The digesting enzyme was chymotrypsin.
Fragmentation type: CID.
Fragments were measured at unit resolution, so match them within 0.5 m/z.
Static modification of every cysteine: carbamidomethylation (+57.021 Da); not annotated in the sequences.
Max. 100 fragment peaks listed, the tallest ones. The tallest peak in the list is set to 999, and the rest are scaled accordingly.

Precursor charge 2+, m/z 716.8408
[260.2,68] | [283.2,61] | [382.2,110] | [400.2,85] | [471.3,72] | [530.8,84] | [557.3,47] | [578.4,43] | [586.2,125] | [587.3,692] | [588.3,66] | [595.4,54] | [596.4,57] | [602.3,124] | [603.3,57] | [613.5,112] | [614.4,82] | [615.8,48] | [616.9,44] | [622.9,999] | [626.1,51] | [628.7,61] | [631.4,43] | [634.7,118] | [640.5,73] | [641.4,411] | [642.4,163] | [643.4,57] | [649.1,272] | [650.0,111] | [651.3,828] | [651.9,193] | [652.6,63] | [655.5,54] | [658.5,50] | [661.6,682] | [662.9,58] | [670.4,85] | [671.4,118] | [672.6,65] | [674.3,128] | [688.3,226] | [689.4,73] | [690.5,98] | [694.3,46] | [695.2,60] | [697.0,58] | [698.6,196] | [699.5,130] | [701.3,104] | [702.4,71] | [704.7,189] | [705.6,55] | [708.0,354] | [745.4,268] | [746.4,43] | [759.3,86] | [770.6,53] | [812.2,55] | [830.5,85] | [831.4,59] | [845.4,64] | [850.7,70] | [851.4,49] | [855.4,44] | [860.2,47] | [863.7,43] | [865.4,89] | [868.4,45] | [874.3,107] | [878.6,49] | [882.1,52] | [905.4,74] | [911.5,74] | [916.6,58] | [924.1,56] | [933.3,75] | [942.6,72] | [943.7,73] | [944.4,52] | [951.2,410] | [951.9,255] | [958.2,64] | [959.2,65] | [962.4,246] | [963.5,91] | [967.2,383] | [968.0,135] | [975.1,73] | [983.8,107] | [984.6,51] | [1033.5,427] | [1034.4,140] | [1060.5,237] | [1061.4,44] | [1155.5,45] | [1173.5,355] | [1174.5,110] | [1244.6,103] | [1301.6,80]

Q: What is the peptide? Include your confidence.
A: VNSVAGCADDALAGL
How sure: 99%

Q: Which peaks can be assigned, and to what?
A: y3 (260.2) | y7 (674.3) | y8 (745.4) | y9 (905.4) | y10 (962.4) | y11 (1033.5) | b4 (400.2) | b5 (471.3) | b7 (688.3) | b8 (759.3) | b9 (874.3) | b11 (1060.5) | b12 (1173.5) | b13 (1244.6) | b14 (1301.6) | y10-H2O (944.4) | b3-H2O (283.2) | b4-H2O (382.2) | b12-H2O (1155.5) | precursor-H2O²⁺ (708.0) | b7 M+1 (689.4) | y8 M+1 (746.4) | y10 M+1 (963.5) | y11 M+1 (1034.4) | b11 M+1 (1061.4) | b12 M+1 (1174.5)

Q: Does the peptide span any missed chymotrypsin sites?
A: 1 in total, after L12.

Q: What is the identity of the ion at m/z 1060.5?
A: m/z: 1060.5 | Ion: b11 | Description: the first 11 residues (VNSVAGCADDA), charge 1+

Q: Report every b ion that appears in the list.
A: b4, b5, b7, b8, b9, b11, b12, b13 and b14.

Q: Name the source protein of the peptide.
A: Triokinase/FMN cyclase (TKFC, Q3LXA3), residues 7 to 21.